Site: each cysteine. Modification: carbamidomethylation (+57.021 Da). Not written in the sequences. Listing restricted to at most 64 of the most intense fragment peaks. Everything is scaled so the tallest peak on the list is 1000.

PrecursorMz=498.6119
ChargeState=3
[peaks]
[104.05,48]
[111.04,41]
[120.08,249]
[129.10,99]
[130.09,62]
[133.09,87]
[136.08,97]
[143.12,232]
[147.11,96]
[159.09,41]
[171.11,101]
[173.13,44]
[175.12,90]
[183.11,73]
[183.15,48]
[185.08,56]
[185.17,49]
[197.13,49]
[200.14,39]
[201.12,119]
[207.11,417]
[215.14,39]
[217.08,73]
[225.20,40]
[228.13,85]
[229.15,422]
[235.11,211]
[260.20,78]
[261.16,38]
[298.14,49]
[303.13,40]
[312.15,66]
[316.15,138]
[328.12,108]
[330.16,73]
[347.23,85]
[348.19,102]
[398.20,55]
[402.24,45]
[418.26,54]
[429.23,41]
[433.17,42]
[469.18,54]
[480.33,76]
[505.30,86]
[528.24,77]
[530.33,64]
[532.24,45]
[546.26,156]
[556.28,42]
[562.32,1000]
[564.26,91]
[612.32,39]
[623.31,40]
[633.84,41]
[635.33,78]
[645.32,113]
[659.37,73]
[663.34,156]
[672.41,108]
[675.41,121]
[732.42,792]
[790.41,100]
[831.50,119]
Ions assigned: 147.11 is y1 +K; 260.20 is y2 +I; 347.23 is y3 +S; 418.26 is y4 +A; 505.30 is y5 +S; 562.32 is y6 +G; 675.41 is y7 +I; 732.42 is y8 +G; 831.50 is y9 +V; 235.11 is b2 +SF; 348.19 is b3 +L; 564.26 is b5 +SE; 663.34 is b6 +V; 129.10 is y1-18; 130.09 is y1-17; 201.12 is y4-17^2; 546.26 is b5-18; 645.32 is b6-18; 207.11 is a2; 143.12 is int. GI-28; 171.11 is int. GI; 217.08 is int. SE; 228.13 is int. GIG; 261.16 is int. FL; 298.14 is int. SEV-18; 303.13 is int. GSAS; 312.15 is int. LSE-18; 316.15 is int. SEV; 330.16 is int. LSE; 429.23 is int. LSEV; 120.08 is immonium F
Sequence: SFLSEVVGIGSASIK
Assignment confidence: near certain, 99%
PTMs: none | Formula: C67H112N16O22 | Mass error: +0.1 ppm | Share of listed intensity explained: 69% | Backbone bonds with an ion: 12 of 14 | Measured neutral mass: 1492.814 Da

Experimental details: The sample was taken from Arabidopsis thaliana. Recorded for this sample: strain: Col-0; material: root; treatment: biotin 150 µM, 1 h; extract: streptavidin pull-down of biotinylated proteins. Protease: trypsin. The mass spectrometer used for acquisition was Q Exactive HF. Fragment m/z values are singly charged equivalents where a charge could be assigned, and as recorded otherwise.